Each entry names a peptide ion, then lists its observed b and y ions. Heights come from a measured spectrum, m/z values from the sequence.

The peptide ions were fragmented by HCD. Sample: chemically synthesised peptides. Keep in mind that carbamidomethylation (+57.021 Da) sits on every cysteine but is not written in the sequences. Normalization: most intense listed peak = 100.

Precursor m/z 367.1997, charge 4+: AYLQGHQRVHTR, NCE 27
175.119 5 y1
207.116 39 y3++
235.108 6 b2
276.167 1 y2
311.842 4 y7+++
330.850 4 y8+++
334.701 2 y5++
373.536 5 y9+++
398.730 9 y6++
411.230 32 y10+++
413.226 2 y3
465.585 10 y11+++
467.260 9 y7++
495.771 100 y8++
512.294 2 y4
559.800 94 y9++
616.342 17 y10++

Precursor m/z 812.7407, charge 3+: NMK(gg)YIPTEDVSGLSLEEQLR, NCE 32
175.119 18 y1
246.091 6 b2
288.203 5 y2
416.262 11 y3
488.229 18 b3
545.304 24 y4
603.777 5 b9++
651.292 12 b4
674.347 47 y5
764.376 52 b5
787.431 39 y6
836.923 9 y15++
874.463 100 y7
962.476 8 b7
987.547 16 y8
1044.568 48 y9
1091.519 3 b8
1131.600 72 y10
1206.546 14 b9
1230.669 8 y11
1345.696 6 y12
1449.668 4 b12

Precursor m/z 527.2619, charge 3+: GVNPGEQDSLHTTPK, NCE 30
147.113 5 y1
157.097 30 b2
244.166 30 y2
271.140 17 b3
292.164 4 y5++
345.213 8 y3
392.222 5 y7++
446.261 7 y4
449.735 11 y8++
513.764 5 y9++
578.286 4 y10++
583.320 10 y5
606.796 23 y11++
655.323 100 y12++
696.404 3 y6
712.344 13 y13++
783.436 7 y7
898.463 8 y8
1026.521 7 y9
1155.564 3 y10
1212.585 4 y11

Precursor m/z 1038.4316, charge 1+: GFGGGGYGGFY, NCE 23
262.119 3 b3
319.140 2 b4
329.150 5 y2
376.162 3 b5
386.171 2 y3
433.183 8 b6
443.193 7 y4
596.246 54 b7
606.256 30 y5
653.268 42 b8
663.277 23 y6
710.289 36 b9
720.299 21 y7
777.320 22 y8
834.342 74 y9
857.358 100 b10
981.410 4 y10

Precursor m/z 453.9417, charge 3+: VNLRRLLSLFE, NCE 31
148.060 50 y1
295.129 9 y2
433.290 2 b7++
476.806 37 b8++
533.348 100 b9++
606.882 68 b10++
630.875 1 y10++
1065.689 2 b9

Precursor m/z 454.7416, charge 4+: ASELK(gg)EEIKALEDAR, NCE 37
159.076 12 b2
175.119 12 y1
246.156 100 y2
288.119 6 b3
302.158 2 y5++
361.183 19 y3
401.203 1 b4
401.725 9 y7++
458.267 3 y8++
490.226 25 y4
522.788 2 y9++
553.297 3 y13+++
587.309 6 y10++
603.310 32 y5
674.347 72 y6
708.378 6 y11++
764.920 2 y12++
802.442 27 y7
915.526 7 y8
1044.568 6 y9
1173.611 7 y10

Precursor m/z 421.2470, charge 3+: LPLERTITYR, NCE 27
175.119 2 y1
211.144 3 b2
405.235 3 y6++
439.230 3 y3
469.756 13 y7++
526.298 52 y8++
574.825 100 y9++

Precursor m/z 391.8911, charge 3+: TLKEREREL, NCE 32
215.139 2 b2
351.698 7 y5++
416.220 10 y6++
417.246 2 y3
457.264 2 b7++
480.267 100 y7++
536.809 37 y8++
546.288 2 y4